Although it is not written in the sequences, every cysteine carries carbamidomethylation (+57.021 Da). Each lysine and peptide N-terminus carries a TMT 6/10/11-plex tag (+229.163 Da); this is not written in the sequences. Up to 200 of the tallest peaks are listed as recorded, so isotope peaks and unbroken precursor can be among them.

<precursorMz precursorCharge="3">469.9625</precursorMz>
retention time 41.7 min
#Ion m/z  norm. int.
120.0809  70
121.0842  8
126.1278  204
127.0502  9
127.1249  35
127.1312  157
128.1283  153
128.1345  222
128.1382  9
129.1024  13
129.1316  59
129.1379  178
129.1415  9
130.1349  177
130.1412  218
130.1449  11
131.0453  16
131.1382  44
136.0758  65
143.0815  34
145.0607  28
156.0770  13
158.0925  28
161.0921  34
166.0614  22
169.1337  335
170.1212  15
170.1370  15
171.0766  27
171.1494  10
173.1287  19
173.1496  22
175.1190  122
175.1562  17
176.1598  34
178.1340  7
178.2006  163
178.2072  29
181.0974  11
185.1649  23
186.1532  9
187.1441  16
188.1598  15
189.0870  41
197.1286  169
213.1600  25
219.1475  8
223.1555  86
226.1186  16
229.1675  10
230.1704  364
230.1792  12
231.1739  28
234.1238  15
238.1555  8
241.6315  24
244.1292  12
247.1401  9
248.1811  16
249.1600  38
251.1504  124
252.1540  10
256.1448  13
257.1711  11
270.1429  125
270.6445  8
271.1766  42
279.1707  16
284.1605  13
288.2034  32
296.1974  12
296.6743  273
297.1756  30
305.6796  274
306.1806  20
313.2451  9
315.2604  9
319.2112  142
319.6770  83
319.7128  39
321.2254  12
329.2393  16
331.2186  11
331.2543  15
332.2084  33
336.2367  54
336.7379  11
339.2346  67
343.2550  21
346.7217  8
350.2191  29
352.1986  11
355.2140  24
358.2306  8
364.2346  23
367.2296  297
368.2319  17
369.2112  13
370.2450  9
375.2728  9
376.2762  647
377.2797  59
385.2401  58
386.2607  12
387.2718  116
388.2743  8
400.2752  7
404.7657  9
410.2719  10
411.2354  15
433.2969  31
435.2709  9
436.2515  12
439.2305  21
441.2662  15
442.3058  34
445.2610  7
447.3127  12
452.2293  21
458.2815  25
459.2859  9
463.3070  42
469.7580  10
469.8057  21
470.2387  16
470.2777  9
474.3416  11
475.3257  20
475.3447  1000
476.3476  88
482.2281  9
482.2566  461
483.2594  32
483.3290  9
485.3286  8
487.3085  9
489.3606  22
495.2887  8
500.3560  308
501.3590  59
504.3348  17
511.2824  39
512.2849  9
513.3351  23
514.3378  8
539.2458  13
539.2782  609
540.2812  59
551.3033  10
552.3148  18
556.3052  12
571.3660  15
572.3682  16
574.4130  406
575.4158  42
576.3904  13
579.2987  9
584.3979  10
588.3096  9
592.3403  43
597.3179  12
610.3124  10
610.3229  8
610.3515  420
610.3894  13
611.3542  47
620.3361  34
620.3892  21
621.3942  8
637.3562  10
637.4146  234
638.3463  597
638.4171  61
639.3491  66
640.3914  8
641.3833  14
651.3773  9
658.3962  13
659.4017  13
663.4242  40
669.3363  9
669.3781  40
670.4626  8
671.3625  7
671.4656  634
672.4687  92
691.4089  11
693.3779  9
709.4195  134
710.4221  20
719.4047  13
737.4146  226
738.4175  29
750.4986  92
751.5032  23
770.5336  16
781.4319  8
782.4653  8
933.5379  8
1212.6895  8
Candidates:
#1 HN[+0.9840]GVVPVVK (confidence 99%)
Modifications: deamidation on N2 | Theoretical neutral mass: 1406.8651 Da | Mass error: +0.4 ppm | Source protein: Leucine--tRNA ligase, cytoplasmic (Lars1, Q8BMJ2) | Position in protein: 344-352 | Precursor neutral mass: 1406.866 Da
What each peak is:
y1 376.2762
y2 475.3447
y3 574.4130
y4 671.4656
y4++ 336.2367
y5 770.5336
b1 367.2296
b2 482.2566
b2++ 241.6315
b3 539.2782
b3++ 270.1429
b4 638.3463
b4++ 319.6770
b5 737.4146
b5++ 369.2112
b7 933.5379
b4-H2O 620.3361
b5-H2O 719.4047
a1 339.2346
a3 511.2824
a4 610.3515
a5 709.4195
int(VP-CO) 169.1337
int(VP) 197.1286
int(VVP) 296.1974
tag ion 230.1704
reporter 126.1278
reporter 127.1249
reporter 127.1312
reporter 128.1283
reporter 128.1345
reporter 128.1382
reporter 129.1316
reporter 129.1379
reporter 129.1415
reporter 130.1349
reporter 130.1412
reporter 130.1449
reporter 131.1382
int(VP-CO) 13C 170.1370
tag ion 13C 231.1739
b3++ 13C 270.6445
y4++ 13C 336.7379
b1 13C 368.2319
y1 13C 377.2797
y2 13C 476.3476
b2 13C 483.2594
a3 13C 512.2849
b3 13C 540.2812
y3 13C 575.4158
a4 13C 611.3542
b4 13C 639.3491
y4 13C 672.4687
a5 13C 710.4221
b5 13C 738.4175

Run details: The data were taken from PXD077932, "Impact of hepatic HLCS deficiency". The sample under study is from Mus musculus. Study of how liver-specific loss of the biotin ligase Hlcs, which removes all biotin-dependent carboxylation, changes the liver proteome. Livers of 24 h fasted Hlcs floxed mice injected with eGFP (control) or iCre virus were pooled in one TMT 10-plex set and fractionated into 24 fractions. Conditions of this sample: run type: fraction series; material: liver; genotype: Hlcs floxed; time: 24 h fasted; tmt mix: eGFP-injected control and iCre-injected Hlcs liver knockout; fraction: 4. Cleavage enzyme: trypsin. Spectra were recorded on Orbitrap Fusion Lumos using HCD fragmentation.